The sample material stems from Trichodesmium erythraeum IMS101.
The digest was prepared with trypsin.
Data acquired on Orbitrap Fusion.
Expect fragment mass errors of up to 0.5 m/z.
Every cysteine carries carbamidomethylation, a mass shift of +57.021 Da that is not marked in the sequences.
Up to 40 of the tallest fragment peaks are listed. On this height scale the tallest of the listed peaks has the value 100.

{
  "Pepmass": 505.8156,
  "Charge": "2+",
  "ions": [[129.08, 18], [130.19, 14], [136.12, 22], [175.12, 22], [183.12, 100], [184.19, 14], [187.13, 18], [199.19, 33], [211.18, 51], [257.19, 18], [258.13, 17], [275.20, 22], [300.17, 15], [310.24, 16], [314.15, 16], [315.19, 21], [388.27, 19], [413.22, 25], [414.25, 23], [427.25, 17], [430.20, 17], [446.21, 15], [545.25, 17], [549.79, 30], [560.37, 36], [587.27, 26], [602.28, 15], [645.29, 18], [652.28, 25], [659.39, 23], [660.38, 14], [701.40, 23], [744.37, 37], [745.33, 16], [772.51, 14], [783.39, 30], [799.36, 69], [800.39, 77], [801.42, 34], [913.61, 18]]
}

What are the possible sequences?
PLVAEIIQK
Reliability: confident

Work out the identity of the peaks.
275.20 is y2 | 388.27 is y3 | 701.40 is y6 | 800.39 is y7 | 913.61 is y8 | 211.18 is b2 | 310.24 is b3 | 129.08 is y1-H2O | 257.19 is y2-H2O | 183.12 is a2 | 801.42 is y7 13C